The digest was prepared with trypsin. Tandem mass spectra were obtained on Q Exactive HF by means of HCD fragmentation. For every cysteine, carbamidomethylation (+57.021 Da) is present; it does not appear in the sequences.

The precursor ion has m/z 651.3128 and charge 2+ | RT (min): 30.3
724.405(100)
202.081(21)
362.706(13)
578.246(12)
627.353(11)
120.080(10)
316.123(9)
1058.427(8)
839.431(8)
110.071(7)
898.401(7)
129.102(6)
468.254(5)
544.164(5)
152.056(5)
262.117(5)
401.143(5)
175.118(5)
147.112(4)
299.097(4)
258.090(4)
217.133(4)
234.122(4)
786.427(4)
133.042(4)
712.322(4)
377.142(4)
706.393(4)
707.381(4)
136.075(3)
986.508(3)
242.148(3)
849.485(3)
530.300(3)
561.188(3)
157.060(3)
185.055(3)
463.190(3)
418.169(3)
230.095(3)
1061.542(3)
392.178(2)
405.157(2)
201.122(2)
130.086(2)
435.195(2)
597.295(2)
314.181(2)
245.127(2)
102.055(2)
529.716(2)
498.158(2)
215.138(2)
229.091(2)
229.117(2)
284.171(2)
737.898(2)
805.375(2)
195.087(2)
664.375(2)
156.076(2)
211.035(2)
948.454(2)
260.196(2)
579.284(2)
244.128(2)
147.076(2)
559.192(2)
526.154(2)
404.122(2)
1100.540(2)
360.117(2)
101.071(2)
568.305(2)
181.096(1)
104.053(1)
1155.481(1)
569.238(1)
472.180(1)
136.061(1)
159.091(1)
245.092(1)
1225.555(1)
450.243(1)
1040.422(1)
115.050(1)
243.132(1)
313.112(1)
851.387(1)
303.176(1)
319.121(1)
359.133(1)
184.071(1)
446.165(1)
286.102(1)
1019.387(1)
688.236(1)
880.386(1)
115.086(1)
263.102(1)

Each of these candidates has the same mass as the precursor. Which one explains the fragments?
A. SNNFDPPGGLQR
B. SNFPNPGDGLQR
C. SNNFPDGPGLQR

(A)
Matching b and y ions: 13 for A, 4 for B and 10 for C.

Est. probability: 0.99
Annotated peaks:
m/z 101.07: immonium Q
m/z 115.05: internal GG
m/z 120.08: immonium F
m/z 175.12: y1
m/z 184.07: b2-H2O
m/z 185.06: b2-NH3
m/z 202.08: b2
m/z 229.09: internal NN
m/z 234.12: internal NF-CO
m/z 242.15: internal LQ
m/z 262.12: internal NF
m/z 263.10: internal FD
m/z 299.10: b3-NH3
m/z 303.18: y2
m/z 314.18: y6 2+
m/z 316.12: b3
m/z 362.71: y7 2+
m/z 377.14: internal NFD
m/z 435.20: a4
m/z 446.17: b4-NH3
m/z 463.19: b4
m/z 530.30: y5
m/z 561.19: b5-NH3
m/z 627.35: y6
m/z 707.38: y7-NH3
m/z 724.41: y7
m/z 839.43: y8
m/z 986.51: y9
m/z 1100.54: y10